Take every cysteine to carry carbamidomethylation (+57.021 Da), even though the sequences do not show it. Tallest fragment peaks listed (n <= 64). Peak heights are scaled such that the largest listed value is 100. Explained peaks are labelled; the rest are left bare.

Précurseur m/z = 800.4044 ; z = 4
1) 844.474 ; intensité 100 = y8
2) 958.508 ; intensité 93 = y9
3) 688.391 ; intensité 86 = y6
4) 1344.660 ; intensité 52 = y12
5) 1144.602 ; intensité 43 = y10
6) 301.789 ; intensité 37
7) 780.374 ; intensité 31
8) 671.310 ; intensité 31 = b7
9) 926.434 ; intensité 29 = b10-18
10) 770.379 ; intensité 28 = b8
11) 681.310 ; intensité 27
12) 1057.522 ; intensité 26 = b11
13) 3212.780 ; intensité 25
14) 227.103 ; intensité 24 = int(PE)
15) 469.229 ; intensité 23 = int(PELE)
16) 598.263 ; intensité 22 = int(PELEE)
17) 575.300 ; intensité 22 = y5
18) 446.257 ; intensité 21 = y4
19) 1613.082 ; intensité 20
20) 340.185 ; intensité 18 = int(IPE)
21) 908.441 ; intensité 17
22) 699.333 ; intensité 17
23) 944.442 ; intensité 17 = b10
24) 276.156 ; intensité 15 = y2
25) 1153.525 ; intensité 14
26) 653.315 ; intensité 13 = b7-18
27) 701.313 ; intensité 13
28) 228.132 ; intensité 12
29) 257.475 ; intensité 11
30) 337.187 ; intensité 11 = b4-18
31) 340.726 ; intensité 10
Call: VGPTVCGVSSIPELEETVAEWNGVLEGLEK
Match probability: 0.90
Elemental formula: C140H224N34O49S; Precursor mass error: +2.6 ppm; Backbone bonds with an ion: 12 of 29; Taxon: Sordaria macrospora; Precursor neutral mass: 3197.588 Da; Order taken from the database: V1-G7, P12-V18, A19-E20, G23-V24, G27-L28, E29-K30

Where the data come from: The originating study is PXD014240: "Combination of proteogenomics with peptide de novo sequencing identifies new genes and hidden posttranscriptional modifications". The analysed material came from Sordaria macrospora. Sample conditions: strain: R19027 (wild type); genotype: wild type; genome: PRJNA391581; material: mycelium; time: 7 days; medium: BMM liquid medium; method: trypsin digestion, pH 8. The protein sample was treated with trypsin for digestion.